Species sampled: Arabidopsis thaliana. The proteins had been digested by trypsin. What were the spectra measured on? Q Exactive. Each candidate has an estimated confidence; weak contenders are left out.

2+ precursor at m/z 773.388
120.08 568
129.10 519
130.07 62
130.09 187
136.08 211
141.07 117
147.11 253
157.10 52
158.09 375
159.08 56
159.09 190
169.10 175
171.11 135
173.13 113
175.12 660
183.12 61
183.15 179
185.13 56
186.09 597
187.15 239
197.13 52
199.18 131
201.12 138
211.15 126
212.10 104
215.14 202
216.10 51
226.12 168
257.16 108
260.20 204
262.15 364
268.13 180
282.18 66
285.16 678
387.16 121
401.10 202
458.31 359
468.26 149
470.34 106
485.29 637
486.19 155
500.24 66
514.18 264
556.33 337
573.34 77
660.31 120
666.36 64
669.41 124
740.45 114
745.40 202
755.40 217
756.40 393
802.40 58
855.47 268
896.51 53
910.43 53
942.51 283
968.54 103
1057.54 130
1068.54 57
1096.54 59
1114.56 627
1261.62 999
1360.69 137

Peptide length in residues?
Its length is 16 residues.

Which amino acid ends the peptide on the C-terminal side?
Arginine, written R.

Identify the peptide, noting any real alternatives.
1. NAVFGDSS[Formyl]ALAPGGVR (prob. 85%)

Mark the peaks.
y(13)	1261.62
b(3)	285.16
y(1)	175.12
y(5)	485.29
y(12)	1114.56
b(2)	186.09
immonium F	120.08
internal GV-28	129.10
a(2)	158.09
y(6)	556.33
y(10)	942.51
y(9)	855.47
b(3)-17	268.13
internal AP	169.10
internal APG	226.12
y(5)-17	468.26
y(14)	1360.69
internal AV	171.11
y(11)	1057.54
y(7)	669.41
y(8)	740.45
a(3)	257.16
internal PGG	212.10
internal LAP	282.18
y(12)-18	1096.54
internal AL	185.13
internal GV	157.10

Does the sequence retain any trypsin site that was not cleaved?
No missed sites.

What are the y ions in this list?
y1, y5, y6, y7, y8, y9, y10, y11, y12, y13 and y14.

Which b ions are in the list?
b2 and b3.

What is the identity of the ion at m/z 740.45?
m/z 740.45, ion y(8), the last 8 residues (ALAPGGVR), charge 1+.